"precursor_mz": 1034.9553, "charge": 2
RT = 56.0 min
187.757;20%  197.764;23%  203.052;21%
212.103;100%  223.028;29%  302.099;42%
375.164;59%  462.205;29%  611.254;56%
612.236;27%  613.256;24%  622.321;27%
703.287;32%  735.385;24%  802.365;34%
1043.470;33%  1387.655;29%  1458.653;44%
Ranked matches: {"ESHPHDVQITNEAPNYSM": 0.60}
Matched peaks: 611.254 = y5, 703.287 = b6, 1043.470 = b9, 1458.653 = b13, 375.164 = int PNY

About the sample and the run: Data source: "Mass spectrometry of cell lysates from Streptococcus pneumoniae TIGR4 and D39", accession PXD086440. The study's record names Streptococcus pneumoniae TIGR4 and Streptococcus pneumoniae D39. Conditions of this sample: strain: D39; genotype: wild type; material: cell lysate; extract: size-exclusion fractions 4-5, >10 kDa, SDS-PAGE band. Proteolysis was carried out with trypsin. Source instrument: Q Exactive HF.